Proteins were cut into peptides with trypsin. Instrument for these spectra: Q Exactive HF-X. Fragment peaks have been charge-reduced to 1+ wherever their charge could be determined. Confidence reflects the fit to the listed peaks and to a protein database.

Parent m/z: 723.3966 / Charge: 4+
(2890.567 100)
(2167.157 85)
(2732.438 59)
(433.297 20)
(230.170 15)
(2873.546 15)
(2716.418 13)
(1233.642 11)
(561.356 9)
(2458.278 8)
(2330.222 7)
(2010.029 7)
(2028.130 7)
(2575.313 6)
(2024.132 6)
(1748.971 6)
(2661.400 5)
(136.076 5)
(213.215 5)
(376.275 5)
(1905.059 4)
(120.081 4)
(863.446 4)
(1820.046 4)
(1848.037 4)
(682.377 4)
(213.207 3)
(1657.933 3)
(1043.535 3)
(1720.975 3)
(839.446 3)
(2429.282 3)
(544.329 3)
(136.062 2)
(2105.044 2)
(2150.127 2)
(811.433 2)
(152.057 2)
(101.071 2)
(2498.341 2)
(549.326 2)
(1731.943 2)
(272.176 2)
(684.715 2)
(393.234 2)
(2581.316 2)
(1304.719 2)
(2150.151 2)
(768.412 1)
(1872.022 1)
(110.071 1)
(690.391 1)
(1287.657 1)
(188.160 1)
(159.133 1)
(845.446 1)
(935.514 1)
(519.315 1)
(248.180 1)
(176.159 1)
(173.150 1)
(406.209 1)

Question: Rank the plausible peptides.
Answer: (+229.16)-YGVQADRVDK(+229.16)SAVGFDYQGK(+229.16)
Match probability: 0.99

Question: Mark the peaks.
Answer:
101.071  imm. Q
120.081  imm. F
136.076  imm. Y
230.170  whole tag
376.275  y1
393.234  b1
433.297  y2
544.329  y3-NH3
549.326  b3
561.356  y3
684.715  b15^3
839.446  y5
863.446  b6
1043.535  y7
1233.642  b9
1657.933  y11
1720.975  a12
1731.943  b12-NH3
1748.971  b12
1820.046  a13
1848.037  b13
1872.022  y13
1905.059  b14
2028.130  y14
2150.127  b16-NH3
2167.157  b16
2330.222  b17
2458.278  b18
2498.341  y19
2890.567  prec

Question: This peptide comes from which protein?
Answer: Src substrate cortactin (CTTN, Q14247), residues 162 to 181.